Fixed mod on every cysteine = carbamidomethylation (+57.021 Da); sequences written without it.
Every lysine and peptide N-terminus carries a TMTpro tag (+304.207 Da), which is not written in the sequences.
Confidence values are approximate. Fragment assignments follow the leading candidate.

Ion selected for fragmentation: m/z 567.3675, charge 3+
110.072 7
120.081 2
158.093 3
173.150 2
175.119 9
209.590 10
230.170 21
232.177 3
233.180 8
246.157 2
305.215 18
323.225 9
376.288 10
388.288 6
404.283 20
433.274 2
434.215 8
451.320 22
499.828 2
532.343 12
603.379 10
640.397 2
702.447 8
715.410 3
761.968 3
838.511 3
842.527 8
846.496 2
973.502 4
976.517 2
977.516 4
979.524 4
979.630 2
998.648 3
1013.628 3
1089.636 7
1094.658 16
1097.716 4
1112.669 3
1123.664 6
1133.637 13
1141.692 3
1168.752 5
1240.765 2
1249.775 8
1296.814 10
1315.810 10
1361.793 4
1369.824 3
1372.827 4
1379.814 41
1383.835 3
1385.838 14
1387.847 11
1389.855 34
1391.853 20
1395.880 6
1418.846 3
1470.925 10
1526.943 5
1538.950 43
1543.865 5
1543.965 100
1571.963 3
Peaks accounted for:
451.320	y(1)
404.283	b(1)
305.215	intact tag
532.343	b(2)
1296.814	y(6)
376.288	a(1)
603.379	b(3)
1249.775	b(6)
702.447	b(4)
1168.752	y(5)
1097.716	y(4)
998.648	y(3)
640.397	y(6)-NH3++
499.828	y(3)++
Proposed peptides: {"VQAVKDK": "95%"}
Calculated mass: 1699.0814 Da
Intensity explained: 21%
Cleavages seen: 5 of 6
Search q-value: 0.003
Precursor neutral mass: 1699.081 Da
Residues whose order the peaks leave open: K5-D6

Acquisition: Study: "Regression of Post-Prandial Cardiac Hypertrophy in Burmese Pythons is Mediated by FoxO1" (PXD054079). Sample: Python bivittatus. Experimental condition: material: heart ventricle tissue; mixed: pooled feeding timepoints (TMT multiplex). Digested with trypsin. The spectra were recorded on Q Exactive HF-X. Where isotope peaks gave a fragment's charge, it was converted to its singly charged m/z.